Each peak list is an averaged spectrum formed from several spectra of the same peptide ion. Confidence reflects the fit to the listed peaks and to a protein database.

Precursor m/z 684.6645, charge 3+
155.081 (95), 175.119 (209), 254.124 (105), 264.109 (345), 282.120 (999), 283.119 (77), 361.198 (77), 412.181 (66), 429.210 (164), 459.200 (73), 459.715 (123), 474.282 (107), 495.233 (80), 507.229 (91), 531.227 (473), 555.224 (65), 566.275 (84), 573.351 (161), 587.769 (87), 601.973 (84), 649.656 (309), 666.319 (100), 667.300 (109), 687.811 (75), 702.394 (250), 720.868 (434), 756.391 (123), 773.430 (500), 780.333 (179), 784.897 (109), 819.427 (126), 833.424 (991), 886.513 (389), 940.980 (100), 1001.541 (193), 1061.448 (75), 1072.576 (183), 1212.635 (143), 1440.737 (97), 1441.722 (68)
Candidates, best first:
* SGHPGAPMGM(+57.02)ADIAEVLWR (prob. 50%)
* SGHPGAPM(+57.02)GMADIAEVLWR (prob. 45%)
Positional isomers that this scan does not fully resolve.
Source protein: Transketolase 1 (tktA, P27302); Position in protein: 24-42; Species: Escherichia coli
Labelled peaks for the first candidate:
155.081 95 PG internal
175.119 209 y1
254.124 105 ?
264.109 345 b3-H2O
282.120 999 b3
283.119 77 b3 iso1
361.198 77 y2
412.181 66 ?
429.210 164 ?
459.200 73 ?
459.715 123 ?
474.282 107 y3
495.233 80 ?
507.229 91 b6
531.227 473 ?
555.224 65 ?
566.275 84 ?
573.351 161 y4
587.769 87 ?
601.973 84 ?
649.656 309 ?
666.319 100 ?
667.300 109 ?
687.811 75 ?
702.394 250 y5
720.868 434 ?
756.391 123 ?
773.430 500 y6
780.333 179 ?
784.897 109 ?
819.427 126 ?
833.424 991 ?
886.513 389 y7
940.980 100 ?
1001.541 193 y8
1061.448 75 ?
1072.576 183 y9
1212.635 143 ?
1440.737 97 ?
1441.722 68 ?

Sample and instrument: The sample under study is from Escherichia coli. Peptides were fragmented with HCD.